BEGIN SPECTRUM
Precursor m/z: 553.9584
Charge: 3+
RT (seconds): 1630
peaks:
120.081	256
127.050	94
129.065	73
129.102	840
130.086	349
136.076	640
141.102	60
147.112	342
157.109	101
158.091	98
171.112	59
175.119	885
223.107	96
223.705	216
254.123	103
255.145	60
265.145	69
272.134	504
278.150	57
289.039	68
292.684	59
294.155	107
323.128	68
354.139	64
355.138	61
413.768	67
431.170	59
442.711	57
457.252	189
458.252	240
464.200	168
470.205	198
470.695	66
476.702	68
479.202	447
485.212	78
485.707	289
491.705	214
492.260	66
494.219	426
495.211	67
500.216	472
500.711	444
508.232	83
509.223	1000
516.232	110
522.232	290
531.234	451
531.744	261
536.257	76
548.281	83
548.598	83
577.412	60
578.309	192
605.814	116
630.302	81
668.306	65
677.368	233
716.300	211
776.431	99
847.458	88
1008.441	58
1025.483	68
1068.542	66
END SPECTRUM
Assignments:
ion	m/z
y1	175.119
b2	272.134
imm(F)	120.081
y5	677.368
y4	578.309
b10^2	605.814
b2-H2O	254.123
y1-H2O	157.109
y6	776.431
y1-NH3	158.091
prec-NH3^3	548.281
b8^2	492.260
b5-NH3	668.306
First choice: RDREQQAVVQQFR [99%]
Calculated monoisotopic mass: 1658.8601 Da; Share of listed intensity explained: 22%; Bond coverage: 6 of 12; Measured neutral mass: 1658.853 Da; Order not shown by the fragments: R1-D2, R3-A7, Q11-F12

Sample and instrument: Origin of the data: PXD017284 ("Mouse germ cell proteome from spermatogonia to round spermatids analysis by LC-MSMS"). Sampled organism(s): Mus musculus. Experimental condition: material: male germ cells; fraction: fraction 3. The protease used was trypsin. The instrument in this experiment was Q Exactive HF; ions were fragmented by HCD.